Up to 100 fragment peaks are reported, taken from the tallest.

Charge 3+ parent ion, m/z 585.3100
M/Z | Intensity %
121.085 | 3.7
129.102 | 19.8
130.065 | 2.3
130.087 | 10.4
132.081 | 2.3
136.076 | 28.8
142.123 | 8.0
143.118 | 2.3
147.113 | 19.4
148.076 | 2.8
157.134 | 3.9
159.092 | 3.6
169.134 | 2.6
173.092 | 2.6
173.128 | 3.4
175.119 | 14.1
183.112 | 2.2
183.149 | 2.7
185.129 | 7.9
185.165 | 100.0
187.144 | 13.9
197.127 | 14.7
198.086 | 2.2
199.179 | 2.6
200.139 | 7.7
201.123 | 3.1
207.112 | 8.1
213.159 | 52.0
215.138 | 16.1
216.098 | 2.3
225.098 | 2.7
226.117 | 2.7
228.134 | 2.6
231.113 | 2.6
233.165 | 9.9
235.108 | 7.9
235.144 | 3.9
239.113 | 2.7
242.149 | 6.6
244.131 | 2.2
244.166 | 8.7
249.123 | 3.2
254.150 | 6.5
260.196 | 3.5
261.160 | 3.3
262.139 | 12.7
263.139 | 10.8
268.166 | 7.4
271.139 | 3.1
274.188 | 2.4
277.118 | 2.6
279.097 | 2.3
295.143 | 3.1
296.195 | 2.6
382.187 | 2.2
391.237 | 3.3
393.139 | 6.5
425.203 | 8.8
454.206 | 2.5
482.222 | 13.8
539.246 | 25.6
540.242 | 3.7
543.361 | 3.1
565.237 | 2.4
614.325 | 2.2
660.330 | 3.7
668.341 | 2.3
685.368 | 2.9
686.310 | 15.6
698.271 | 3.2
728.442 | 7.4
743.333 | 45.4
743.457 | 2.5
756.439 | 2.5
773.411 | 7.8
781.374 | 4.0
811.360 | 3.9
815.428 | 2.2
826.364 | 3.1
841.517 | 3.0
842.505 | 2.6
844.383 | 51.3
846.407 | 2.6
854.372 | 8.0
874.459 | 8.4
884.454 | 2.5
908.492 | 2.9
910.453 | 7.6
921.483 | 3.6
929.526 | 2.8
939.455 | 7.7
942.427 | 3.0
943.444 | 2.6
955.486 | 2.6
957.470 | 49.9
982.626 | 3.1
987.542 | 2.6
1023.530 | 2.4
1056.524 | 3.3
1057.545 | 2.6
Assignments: [(147.113, "y1 +K"), (262.139, "y2 +D"), (425.203, "y3 +Y"), (482.222, "y4 +G"), (539.246, "y5 +G"), (686.310, "y6 +F"), (743.333, "y7 +G"), (844.383, "y8 +T"), (957.470, "y9 +L"), (1056.524, "y10 +V"), (129.102, "y1-H2O"), (130.087, "y1-NH3"), (244.131, "y2-H2O"), (826.364, "y8-H2O"), (939.455, "y9-H2O"), (393.139, "internal-GGYD"), (136.076, "immonium Y")]
Proposed peptide: [+42.0106]-LLRC[+57.0215]LVLTGFGGYDK, 0.90
Modifications: acetylation on the N-terminus and carbamidomethylation on C4 | Formula: C80H128N20O22S | Theoretical neutral mass: 1752.9233 Da | Precursor error: -8.6 ppm | Matched intensity: 39% | Protein match: Synaptic vesicle membrane protein VAT-1 homolog (VAT1, Q99536) | Protein positions: 47-61 | Taxon: Homo sapiens

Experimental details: Origin (species): Homo sapiens. Sample conditions: material: colon mucosa biopsy (sigmoid); clinical group: ulcerative colitis (non-inflamed tissue); method: nanoLC C18, Q Exactive Plus, positive DDA, label-free. Acquired with HCD fragmentation.